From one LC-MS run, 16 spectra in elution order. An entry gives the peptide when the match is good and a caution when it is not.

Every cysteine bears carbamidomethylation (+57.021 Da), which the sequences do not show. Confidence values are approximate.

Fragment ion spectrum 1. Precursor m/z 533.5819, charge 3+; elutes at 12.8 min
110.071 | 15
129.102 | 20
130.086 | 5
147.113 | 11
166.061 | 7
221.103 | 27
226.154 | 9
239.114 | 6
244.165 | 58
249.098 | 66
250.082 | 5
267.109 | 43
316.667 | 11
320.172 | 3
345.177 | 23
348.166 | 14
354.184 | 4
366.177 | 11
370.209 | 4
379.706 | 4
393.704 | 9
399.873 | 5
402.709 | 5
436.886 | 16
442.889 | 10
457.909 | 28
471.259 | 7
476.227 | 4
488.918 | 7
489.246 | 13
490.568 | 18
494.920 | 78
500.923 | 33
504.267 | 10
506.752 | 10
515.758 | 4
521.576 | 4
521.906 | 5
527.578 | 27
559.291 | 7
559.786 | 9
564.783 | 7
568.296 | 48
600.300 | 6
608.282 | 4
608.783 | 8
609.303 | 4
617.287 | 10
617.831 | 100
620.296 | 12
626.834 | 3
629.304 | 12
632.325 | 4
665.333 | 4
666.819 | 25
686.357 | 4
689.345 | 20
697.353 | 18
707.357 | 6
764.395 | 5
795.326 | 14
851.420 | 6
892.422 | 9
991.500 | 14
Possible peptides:
* EHVQRGPPETGS[Phospho]PK | 0.95
Chemical formula: C64H104N21O25P
Explained intensity: 71%
Backbone bonds with an ion: 8 of 13
Organism: Mus musculus
Matched peaks: 617.831 y12-H3PO4++, 249.098 b2-H2O, 244.165 y2, 568.296 y11-H3PO4++, 267.109 b2, 500.923 precursor-H3PO4+++, 527.578 precursor-H2O+++, 666.819 y12++, 345.177 b6-H2O++, 689.345 b6-H2O, 129.102 y1-H2O, 490.568 y13+++, 697.353 y7-H3PO4, 110.071 imm. H, 795.326 y7, 348.166 b3-H2O, 629.304 b12-H3PO4++, 147.113 y1, 366.177 b3, 316.667 b5-H2O++, 617.287 y11++, 506.752 b9-H2O++, 504.267 y10-H3PO4++, 393.704 b7-H2O++, 226.154 y2-H2O, 471.259 y5-H3PO4, 600.300 y6-H3PO4, 707.357 b6, 239.114 a2, 851.420 y9-H3PO4, 402.709 b7++, 130.086 y1-NH3, 608.282 y11-H2O++, 370.209 y4-H3PO4, 686.357 y13-H3PO4++, 515.758 b9++, 476.227 b4-H2O, 354.184 b6++, 632.325 b5-H2O

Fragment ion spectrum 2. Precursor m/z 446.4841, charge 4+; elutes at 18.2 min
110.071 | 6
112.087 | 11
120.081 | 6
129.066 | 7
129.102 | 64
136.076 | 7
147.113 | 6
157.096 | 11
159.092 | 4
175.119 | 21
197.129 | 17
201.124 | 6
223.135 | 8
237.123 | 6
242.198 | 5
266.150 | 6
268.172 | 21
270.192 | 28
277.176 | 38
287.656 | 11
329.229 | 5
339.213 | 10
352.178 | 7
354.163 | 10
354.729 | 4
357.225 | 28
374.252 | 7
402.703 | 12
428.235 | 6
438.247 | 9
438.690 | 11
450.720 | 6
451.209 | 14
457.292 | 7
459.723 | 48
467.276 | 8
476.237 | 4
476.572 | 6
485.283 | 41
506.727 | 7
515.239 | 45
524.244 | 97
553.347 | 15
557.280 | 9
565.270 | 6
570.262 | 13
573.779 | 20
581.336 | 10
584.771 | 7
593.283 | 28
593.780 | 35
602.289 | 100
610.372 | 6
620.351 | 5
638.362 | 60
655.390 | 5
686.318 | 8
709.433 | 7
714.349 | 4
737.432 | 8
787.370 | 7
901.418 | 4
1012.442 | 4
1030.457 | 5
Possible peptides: unknown

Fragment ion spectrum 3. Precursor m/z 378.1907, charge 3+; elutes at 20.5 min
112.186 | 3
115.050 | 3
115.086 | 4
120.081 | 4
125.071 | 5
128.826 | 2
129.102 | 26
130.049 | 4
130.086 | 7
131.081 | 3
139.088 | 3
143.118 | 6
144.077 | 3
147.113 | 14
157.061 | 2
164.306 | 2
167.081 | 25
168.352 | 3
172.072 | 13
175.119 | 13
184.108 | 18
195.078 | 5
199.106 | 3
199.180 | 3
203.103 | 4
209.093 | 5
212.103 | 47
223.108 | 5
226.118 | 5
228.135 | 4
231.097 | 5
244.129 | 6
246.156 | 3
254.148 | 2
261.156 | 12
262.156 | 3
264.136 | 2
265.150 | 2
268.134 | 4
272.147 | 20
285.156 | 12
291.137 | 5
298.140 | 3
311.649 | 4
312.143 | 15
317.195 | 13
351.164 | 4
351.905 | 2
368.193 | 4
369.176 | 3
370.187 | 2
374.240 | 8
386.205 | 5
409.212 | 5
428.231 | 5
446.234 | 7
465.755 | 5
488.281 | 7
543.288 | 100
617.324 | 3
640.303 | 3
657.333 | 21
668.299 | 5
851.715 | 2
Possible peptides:
* NGITEENLNK via the M+1 peak | 0.90
Chemical formula: C46H78N14O19
Explained intensity: 23%
Backbone bonds with an ion: 8 of 9
Organism: Homo sapiens
Matched peaks: 129.102 y1-H2O, 147.113 y1, 172.072 b2, 261.156 y2, 285.156 b3, 374.240 y3, 130.086 y1-NH3, 488.281 y4, 244.129 y2-NH3, 386.205 b4, 368.193 b4-H2O, 369.176 b4-NH3, 617.324 y5, 131.081 y2++, 144.077 a2

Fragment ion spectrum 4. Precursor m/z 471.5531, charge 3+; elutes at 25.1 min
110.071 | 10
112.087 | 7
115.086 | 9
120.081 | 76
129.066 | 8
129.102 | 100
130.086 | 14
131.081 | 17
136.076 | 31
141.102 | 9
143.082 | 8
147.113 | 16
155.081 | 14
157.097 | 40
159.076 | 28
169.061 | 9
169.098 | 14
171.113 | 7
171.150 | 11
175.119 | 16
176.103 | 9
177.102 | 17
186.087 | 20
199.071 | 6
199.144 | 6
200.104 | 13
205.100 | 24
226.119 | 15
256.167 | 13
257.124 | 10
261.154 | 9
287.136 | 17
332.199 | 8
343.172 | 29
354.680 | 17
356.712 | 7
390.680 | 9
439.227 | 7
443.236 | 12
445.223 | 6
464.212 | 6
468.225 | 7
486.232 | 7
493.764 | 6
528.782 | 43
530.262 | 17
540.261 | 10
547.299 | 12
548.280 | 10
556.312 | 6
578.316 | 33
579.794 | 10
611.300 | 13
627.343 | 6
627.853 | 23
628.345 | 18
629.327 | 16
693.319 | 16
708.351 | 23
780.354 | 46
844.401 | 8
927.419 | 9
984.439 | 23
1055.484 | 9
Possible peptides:
* TGQAAGFSYT[Dehydrated]DANK | 0.60
* TGQAAGFSYTD[Dehydrated]ANK | 0.25
Organism: Mus musculus
Matched peaks for the leading candidate: 129.102 y1-H2O, 120.081 imm. F, 780.354 y7, 136.076 imm. Y, 159.076 b2, 984.439 y9, 530.262 y5, 131.081 y2++, 287.136 b3, 693.319 y6, 147.113 y1, 130.086 y1-NH3, 200.104 internal AAG, 257.124 internal GQA, 390.680 y7++, 927.419 y8, 261.154 y2, 1055.484 y10, 332.199 y3, 468.225 b6-H2O, 486.232 b6, 464.212 y8++

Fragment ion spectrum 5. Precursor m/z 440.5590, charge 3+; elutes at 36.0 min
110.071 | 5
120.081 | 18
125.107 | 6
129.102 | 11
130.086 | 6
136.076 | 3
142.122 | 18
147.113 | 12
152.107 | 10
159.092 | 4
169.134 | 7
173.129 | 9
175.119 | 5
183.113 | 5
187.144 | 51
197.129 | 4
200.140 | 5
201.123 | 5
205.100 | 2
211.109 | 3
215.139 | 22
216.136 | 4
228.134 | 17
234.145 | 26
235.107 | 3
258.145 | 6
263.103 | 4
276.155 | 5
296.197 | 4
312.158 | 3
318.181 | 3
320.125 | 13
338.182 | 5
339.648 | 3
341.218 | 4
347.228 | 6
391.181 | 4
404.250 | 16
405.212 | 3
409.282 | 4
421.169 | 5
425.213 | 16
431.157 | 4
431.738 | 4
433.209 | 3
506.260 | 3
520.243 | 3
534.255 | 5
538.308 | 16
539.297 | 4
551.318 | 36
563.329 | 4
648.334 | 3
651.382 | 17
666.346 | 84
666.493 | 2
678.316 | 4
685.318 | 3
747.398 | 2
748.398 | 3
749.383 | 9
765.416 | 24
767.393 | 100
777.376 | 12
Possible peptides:
* VTHVTPFFDEK | 0.95
Chemical formula: C62H90N14O18
Explained intensity: 15%
Backbone bonds with an ion: 6 of 10
Organism: Mus musculus
Cleavage: one end was not made by the enzyme
Matched peaks: 120.081 imm. F, 147.113 y1, 129.102 y1-H2O, 173.129 a2, 258.145 y2-H2O, 130.086 y1-NH3, 338.182 b3, 201.123 b2, 276.155 y2, 110.071 imm. H, 183.113 b2-H2O, 391.181 y3, 520.243 y4-H2O, 685.318 y5, 318.181 b6++, 433.209 y7-H2O++

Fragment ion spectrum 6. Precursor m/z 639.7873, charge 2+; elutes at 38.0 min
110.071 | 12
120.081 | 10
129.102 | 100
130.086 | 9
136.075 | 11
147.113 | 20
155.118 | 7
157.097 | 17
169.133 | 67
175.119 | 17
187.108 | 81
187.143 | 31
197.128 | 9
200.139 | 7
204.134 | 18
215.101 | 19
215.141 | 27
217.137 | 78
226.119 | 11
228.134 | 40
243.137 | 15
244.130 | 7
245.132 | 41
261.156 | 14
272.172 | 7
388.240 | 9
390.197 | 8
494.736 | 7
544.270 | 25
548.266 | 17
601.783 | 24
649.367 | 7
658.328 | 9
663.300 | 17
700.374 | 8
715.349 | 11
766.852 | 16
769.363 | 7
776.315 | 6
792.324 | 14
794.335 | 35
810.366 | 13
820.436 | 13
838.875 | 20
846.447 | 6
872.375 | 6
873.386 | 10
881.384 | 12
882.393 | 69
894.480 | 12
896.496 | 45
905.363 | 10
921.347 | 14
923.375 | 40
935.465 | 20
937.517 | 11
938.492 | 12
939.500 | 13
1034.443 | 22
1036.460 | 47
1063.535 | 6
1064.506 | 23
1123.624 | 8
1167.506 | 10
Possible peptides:
* LMIE[Dehydrated]M[Oxidation]DGTENK | 0.75
* LMIEM[Oxidation]D[Dehydrated]GTENK | 0.10
Matched peaks for the leading candidate: 129.102 y1-H2O, 217.137 a2, 245.132 b2, 1034.443 y9, 147.113 y1, 548.266 y5, 663.300 y6, 792.324 y7-H2O, 261.156 y2, 130.086 y1-NH3, 390.197 y3, 244.130 y2-NH3

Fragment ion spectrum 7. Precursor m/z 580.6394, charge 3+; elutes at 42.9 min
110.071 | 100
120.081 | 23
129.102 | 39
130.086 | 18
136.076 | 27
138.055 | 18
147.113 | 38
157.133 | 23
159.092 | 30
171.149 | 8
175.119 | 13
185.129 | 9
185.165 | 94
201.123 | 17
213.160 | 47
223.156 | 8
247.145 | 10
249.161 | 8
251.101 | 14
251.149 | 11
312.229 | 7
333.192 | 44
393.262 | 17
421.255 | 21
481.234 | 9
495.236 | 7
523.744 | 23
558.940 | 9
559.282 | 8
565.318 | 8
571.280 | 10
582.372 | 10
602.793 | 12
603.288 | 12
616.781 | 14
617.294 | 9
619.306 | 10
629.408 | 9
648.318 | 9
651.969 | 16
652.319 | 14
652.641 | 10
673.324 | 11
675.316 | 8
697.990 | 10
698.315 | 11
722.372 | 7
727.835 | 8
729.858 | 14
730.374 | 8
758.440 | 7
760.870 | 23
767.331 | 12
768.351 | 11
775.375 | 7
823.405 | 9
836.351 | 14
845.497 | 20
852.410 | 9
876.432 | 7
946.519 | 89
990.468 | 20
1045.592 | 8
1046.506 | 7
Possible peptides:
* VIVVGNPANTNCLT[Dehydrated]ASK | 0.25
* VIVVGNPANTNCLTAS[Dehydrated]K | 0.10
Matched peaks for the leading candidate: 185.165 a2, 213.160 b2, 129.102 y1-H2O, 147.113 y1, 990.468 y9, 130.086 y1-NH3, 312.229 b3, 775.375 y7, 876.432 y8

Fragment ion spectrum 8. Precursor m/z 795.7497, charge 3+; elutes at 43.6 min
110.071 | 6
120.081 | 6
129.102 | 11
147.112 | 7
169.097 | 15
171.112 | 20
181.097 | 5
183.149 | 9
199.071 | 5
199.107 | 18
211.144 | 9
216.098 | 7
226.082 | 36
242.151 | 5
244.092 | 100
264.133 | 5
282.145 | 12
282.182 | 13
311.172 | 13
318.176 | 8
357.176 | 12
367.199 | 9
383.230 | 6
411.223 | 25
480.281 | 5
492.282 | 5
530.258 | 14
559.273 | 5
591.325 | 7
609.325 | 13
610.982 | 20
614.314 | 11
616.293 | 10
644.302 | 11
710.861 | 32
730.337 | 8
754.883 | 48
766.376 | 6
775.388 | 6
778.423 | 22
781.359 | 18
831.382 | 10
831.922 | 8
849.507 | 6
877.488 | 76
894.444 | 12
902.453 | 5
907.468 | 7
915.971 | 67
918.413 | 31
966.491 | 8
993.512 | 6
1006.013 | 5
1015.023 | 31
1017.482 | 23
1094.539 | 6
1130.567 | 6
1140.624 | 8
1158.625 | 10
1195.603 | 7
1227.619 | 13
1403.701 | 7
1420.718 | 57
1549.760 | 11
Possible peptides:
* GLALASHQVPPSPLVSTNGPGEEK | 0.99
Chemical formula: C104H169N29O35
Explained intensity: 34%
Backbone bonds with an ion: 13 of 23
Organism: Mus musculus
Cleavage: one end was not made by the enzyme
Matched peaks: 877.488 b9, 754.883 y15++, 918.413 y9, 1017.482 y10, 778.423 b8, 171.112 b2, 1227.619 y12, 282.145 internal PPS, 614.314 y12++, 129.102 y1-H2O, 831.382 y8, 1158.625 b12, 616.293 y6, 730.337 y7, 1140.624 b12-H2O, 147.112 y1, 1130.567 y11, 110.071 imm. H, 264.133 internal PPS-H2O, 242.151 b3, 492.282 internal PPSPL, 559.273 y5

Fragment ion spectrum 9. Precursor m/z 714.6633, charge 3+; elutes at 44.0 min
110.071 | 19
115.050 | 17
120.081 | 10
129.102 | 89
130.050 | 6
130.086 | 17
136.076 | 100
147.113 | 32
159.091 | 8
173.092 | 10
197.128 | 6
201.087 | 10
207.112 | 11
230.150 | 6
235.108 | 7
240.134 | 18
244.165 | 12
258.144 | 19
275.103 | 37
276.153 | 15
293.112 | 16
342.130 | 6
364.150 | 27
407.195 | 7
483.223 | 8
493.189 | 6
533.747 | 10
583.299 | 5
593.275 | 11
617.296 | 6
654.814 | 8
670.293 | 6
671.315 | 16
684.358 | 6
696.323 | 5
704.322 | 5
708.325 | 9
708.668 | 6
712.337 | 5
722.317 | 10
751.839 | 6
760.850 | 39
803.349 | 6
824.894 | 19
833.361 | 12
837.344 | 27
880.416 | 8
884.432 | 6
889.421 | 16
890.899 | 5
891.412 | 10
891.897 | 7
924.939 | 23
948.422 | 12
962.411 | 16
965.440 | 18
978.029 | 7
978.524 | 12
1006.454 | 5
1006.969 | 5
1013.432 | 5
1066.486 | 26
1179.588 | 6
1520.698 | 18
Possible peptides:
* [Carbamyl]-SYAEKPDEITKDEWMEK | 0.85
Chemical formula: C93H140N22O34S
Explained intensity: 68%
Backbone bonds with an ion: 14 of 16
Matched peaks: 136.076 imm. Y, 129.102 y1-H2O, 760.850 y12++, 147.113 y1, 837.344 y6, 364.150 internal YAE, 1066.486 y8, 924.939 y15++, 258.144 y2-H2O, 824.894 y13++, 1520.698 y12, 965.440 y7, 130.086 y1-NH3, 889.421 y14++, 671.315 y16+++, 276.153 y2, 948.422 y7-NH3, 593.275 y4, 207.112 internal YA-CO, 201.087 internal AE, 173.092 internal AE-CO, 722.317 y5, 533.747 y8++, 654.814 y10++, 159.091 imm. W, 880.416 y14-H2O++, 483.223 y7++, 235.108 internal YA, 407.195 y3, 751.839 y12-H2O++, 230.150 internal TK, 342.130 internal PDE, 684.358 internal PDEITK

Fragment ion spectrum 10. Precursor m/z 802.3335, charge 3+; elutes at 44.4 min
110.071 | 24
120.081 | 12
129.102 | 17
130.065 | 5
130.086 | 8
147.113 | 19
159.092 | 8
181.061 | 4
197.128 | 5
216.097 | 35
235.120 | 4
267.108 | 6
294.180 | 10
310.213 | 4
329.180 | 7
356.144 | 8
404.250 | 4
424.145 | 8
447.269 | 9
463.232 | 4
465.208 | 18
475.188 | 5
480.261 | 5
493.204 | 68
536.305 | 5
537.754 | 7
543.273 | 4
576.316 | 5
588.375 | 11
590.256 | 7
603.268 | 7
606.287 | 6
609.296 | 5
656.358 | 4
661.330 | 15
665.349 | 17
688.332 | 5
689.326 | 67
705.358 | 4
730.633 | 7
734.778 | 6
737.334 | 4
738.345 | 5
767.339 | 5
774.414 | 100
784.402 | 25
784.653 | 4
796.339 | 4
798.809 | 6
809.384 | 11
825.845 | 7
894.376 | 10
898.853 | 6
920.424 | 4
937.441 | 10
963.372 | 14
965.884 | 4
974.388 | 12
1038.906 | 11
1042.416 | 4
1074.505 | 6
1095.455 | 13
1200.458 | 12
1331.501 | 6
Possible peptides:
* SQLECHSDQN[Deamidated]MHQAEEWFK | 0.85
* SQLECHSDQ[Deamidated]NMHQAEEWFK | 0.15
Chemical formula: C101H145N29O36S2
Explained intensity: 42%
Backbone bonds with an ion: 14 of 18
Organism: Mus musculus
Matched peaks for the leading candidate: 216.097 b2, 110.071 imm. H, 147.113 y1, 129.102 y1-H2O, 963.372 b16++, 1095.455 y17++, 120.081 imm. F, 1200.458 b10, 974.388 y15++, 1038.906 y16++, 809.384 y6, 894.376 y14++, 294.180 y2, 937.441 y7, 159.092 imm. W, 130.086 y1-NH3, 329.180 b3, 537.754 y8++, 603.268 y9++, 730.633 y17+++, 825.845 y13++, 898.853 b15++, 734.778 b12++, 1331.501 b11, 1074.505 y8, 798.809 b13++, 609.296 y4, 738.345 y5, 480.261 y3, 920.424 y7-NH3, 796.339 precursor-H2O+++, 965.884 y15-NH3++, 463.232 y3-NH3

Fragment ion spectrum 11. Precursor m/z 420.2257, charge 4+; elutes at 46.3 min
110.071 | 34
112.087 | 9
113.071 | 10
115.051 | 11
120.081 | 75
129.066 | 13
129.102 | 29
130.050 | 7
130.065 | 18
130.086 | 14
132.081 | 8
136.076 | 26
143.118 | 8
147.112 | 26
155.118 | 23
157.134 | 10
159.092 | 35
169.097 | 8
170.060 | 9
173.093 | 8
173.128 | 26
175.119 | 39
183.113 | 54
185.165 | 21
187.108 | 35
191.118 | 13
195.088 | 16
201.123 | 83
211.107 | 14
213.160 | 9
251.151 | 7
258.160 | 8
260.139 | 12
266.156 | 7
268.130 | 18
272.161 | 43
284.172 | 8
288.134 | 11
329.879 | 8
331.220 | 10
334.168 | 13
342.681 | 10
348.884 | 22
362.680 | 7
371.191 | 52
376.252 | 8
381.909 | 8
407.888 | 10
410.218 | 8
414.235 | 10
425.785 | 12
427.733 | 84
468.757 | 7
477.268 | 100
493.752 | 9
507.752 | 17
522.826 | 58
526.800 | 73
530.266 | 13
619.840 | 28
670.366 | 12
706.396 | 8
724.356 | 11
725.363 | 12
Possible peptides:
* D[Dehydrated]LGATWVVLGHSERR | 0.85
Chemical formula: C74H116N24O21
Explained intensity: 51%
Backbone bonds with an ion: 11 of 14
Organism: Mus musculus
Matched peaks: 477.268 y8++, 427.733 y7++, 526.800 y9++, 183.113 a2, 371.191 y6++, 175.119 y1, 159.092 imm. W, 110.071 imm. H, 619.840 y10++, 185.165 internal VL-CO, 268.130 b3, 195.088 internal GH, 211.107 b2, 530.266 y4-NH3, 129.066 internal GA, 334.168 y5-NH3++, 725.363 b7, 670.366 y11++, 260.139 internal TW-CO, 288.134 internal TW, 724.356 y6-NH3, 342.681 y5++, 331.220 y2, 112.087 imm. R-NH3, 213.160 internal VL, 173.093 internal AT, 468.757 y8-NH3++, 362.680 y6-NH3++

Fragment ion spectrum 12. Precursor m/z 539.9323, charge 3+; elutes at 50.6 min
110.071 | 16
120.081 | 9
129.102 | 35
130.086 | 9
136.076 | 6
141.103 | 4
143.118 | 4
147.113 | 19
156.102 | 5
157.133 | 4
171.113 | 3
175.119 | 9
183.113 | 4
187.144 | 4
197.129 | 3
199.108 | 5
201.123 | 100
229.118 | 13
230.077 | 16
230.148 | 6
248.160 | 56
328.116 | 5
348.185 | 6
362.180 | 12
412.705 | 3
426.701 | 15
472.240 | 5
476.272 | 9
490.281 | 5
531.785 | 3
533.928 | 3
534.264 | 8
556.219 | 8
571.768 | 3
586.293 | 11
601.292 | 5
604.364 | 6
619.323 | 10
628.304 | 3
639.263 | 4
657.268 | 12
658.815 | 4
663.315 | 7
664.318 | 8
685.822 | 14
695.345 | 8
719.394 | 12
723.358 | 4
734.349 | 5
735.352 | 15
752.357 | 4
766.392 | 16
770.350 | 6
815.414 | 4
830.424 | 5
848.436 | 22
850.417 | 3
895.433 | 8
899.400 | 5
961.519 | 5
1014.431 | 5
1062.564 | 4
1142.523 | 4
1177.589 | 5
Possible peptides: none found

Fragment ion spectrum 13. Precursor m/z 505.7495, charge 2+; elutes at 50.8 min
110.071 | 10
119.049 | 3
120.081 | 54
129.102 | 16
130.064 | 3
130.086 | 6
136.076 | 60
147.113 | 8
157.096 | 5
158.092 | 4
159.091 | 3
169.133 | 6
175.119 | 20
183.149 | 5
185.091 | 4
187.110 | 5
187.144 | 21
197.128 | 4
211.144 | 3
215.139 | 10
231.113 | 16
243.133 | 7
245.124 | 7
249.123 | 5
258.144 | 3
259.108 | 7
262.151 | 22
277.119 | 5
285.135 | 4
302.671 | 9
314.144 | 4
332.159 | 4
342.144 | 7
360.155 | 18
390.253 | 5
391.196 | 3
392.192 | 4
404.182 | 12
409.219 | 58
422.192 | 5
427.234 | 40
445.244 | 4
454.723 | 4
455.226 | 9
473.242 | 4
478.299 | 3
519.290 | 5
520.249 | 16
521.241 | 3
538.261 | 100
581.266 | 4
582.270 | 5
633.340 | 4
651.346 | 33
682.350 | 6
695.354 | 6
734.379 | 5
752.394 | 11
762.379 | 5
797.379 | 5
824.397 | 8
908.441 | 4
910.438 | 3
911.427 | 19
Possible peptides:
* EFT[Dehydrated]LEFSR | 0.80
* E[Dehydrated]FTLEFSR | 0.10
Matched peaks for the leading candidate: 538.261 y4, 409.219 y3, 120.081 imm. F, 651.346 y5, 262.151 y2, 175.119 y1, 360.155 b3, 520.249 y4-H2O, 231.113 internal FT[Dehydrated], 215.139 internal LE-CO, 455.226 b4-H2O, 259.108 b2-H2O, 245.124 y2-NH3, 243.133 internal LE, 342.144 b3-H2O, 169.133 internal T[Dehydrated]L-CO, 734.379 y6, 249.123 a2, 277.119 b2, 445.244 a4, 158.092 y1-NH3, 197.128 internal T[Dehydrated]L, 633.340 y5-H2O, 332.159 a3, 473.242 b4, 392.192 y3-NH3

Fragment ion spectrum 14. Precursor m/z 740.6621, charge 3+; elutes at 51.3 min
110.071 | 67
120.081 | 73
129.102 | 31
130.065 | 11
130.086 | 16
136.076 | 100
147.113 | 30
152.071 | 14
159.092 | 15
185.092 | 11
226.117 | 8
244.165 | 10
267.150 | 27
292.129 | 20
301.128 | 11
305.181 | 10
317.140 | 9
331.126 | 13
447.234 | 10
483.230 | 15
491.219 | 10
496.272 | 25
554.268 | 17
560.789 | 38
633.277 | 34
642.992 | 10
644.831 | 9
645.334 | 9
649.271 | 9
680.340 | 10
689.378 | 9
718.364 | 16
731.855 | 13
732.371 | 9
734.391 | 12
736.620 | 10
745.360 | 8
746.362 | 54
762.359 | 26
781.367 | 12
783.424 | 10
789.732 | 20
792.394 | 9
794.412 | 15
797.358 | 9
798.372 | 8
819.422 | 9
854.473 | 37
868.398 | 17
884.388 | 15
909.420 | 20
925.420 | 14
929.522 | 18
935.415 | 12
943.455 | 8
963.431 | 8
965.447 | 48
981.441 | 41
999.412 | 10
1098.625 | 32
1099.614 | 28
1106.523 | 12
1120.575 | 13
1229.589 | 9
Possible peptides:
* HYGFQLYQSDP[Oxidation]SGNYGGWK | 0.50
* HYGFQLYQSDPSGNYGGW[Oxidation]K | 0.10
Matched peaks for the leading candidate: 136.076 imm. Y, 120.081 imm. F, 110.071 imm. H, 746.362 b6, 981.441 y9, 633.277 b5, 129.102 y1-H2O, 147.113 y1, 292.129 internal YQ, 909.420 b7, 868.398 y8, 718.364 a6, 130.086 y1-NH3, 159.092 imm. W, 331.126 internal QSD, 781.367 y7, 301.128 b2, 491.219 y9++, 447.234 y4, 317.140 b5++, 963.431 y9-H2O

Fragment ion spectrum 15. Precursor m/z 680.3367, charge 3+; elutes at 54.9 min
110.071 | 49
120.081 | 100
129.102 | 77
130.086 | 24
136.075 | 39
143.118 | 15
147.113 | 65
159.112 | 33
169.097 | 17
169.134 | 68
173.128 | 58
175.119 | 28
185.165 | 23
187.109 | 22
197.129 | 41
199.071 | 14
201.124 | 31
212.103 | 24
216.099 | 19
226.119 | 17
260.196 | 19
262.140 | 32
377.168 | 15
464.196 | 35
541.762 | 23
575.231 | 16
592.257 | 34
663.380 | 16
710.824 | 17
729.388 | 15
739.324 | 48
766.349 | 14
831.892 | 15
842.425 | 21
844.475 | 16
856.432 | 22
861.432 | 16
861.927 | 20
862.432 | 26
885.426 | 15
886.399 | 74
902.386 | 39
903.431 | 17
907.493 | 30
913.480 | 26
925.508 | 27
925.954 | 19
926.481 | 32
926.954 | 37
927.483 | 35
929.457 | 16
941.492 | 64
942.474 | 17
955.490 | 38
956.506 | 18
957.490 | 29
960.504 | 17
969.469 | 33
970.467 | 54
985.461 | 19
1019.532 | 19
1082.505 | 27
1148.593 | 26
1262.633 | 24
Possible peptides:
* VSEGPRP[Oxidation]FAPVFFQSDDK | 0.20
* VSEGP[Oxidation]RPFAPVFFQSDDK | 0.20
Matched peaks for the leading candidate: 120.081 imm. F, 129.102 y1-H2O, 886.399 y7, 147.113 y1, 970.467 y17++, 739.324 y6, 926.954 y16++, 464.196 y4, 592.257 y5, 159.112 a2, 262.140 y2, 957.490 b9, 1082.505 y9, 862.432 y15++, 130.086 y1-NH3, 541.762 y9++, 187.109 b2, 985.461 y8, 169.097 b2-H2O, 575.231 y5-NH3, 377.168 y3

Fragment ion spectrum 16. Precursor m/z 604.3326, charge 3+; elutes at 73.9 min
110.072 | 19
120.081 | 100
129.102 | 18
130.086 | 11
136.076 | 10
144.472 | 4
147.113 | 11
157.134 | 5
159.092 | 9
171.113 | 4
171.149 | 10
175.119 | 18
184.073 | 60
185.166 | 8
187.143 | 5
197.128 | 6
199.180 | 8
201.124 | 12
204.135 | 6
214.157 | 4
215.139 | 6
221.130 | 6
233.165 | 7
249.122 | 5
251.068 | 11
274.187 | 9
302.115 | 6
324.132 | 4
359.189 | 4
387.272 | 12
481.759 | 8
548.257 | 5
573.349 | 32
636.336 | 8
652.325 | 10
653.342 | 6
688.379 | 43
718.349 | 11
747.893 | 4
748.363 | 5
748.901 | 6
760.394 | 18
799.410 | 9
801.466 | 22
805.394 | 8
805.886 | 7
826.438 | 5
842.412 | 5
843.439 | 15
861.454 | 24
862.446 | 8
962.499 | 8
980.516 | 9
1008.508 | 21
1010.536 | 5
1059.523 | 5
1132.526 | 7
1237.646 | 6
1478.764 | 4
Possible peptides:
* FLRDLDTFLDWLVR via the M+2 peak | 0.99
Chemical formula: C86H129N21O22
Explained intensity: 49%
Backbone bonds with an ion: 8 of 13
Organism: Mus musculus
Matched peaks: 120.081 imm. F, 688.379 y5, 573.349 y4, 861.454 b7, 801.466 y6, 1008.508 b8, 760.394 b6, 175.119 y1, 843.439 b7-H2O, 387.272 y3, 159.092 imm. W, 980.516 a8, 274.187 y2, 233.165 a2, 221.130 internal TF-CO, 302.115 internal DW, 249.122 internal TF

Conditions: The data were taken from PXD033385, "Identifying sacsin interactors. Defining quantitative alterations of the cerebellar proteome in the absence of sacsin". The study covers Homo sapiens and Mus musculus. Mouse cerebellum lysed in 8 M urea, in-solution trypsin digestion, label-free nLC-ESI-MS/MS on Orbitrap Exploris 480; sacsin immunoprecipitation eluates from differentiated SH-SY5Y cells analysed on Q Exactive HF. The sample: strain: C57BL/6; material: cerebellum; genotype: Sacs knockout; extract: whole tissue lysate (8 M urea); method: Orbitrap Exploris 480. Protein cleavage by trypsin. Fragmentation method: HCD.